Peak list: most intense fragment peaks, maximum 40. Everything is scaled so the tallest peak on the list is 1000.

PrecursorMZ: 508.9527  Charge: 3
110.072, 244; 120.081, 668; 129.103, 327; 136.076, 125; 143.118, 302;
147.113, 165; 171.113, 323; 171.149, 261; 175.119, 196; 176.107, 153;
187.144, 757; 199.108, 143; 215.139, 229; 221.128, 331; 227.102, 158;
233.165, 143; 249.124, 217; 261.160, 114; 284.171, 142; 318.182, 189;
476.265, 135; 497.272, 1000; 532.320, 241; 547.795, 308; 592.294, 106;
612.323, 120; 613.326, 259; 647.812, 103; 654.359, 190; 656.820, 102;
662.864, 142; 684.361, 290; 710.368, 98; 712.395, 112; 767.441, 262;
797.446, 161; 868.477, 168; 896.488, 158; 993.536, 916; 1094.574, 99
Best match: LGIFTPELEQLHK (99%)
Calculated monoisotopic mass: 1523.8348 Da | Precursor mass error: +1.0 ppm | Intensity explained: 65% | Bonds covered: 8 of 12 | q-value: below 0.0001
Peak labels:
mz,ion
110.072,Imm-H
120.081,Imm-F
129.103,y1-18
143.118,a2
147.113,y1
171.113,b2
199.108,TP internal
221.128,FT-28 internal
227.102,PE internal
233.165,IF-28 internal
249.124,FT internal
261.160,IF internal
284.171,y2
318.182,GIF internal
497.272,y8^2
547.795,y9^2
612.323,y10-18^2
654.359,y5
710.368,PELEQL internal
767.441,y6
896.488,y7
993.536,y8
1094.574,y9
Likely interfering peptide: TLEDAEALAHAMVR, 3+, precursor 509.59. Ions: y1 175.119, b2 215.139, y4 476.265, y5 613.326, y6 684.361, y7 797.446, y8 868.477

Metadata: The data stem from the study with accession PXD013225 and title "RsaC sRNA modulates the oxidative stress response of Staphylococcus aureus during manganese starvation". The sample was obtained from Staphylococcus aureus. Sample conditions: material: cytoplasmic proteins; method: label-free nanoLC-MS/MS. Digestion was done with trypsin.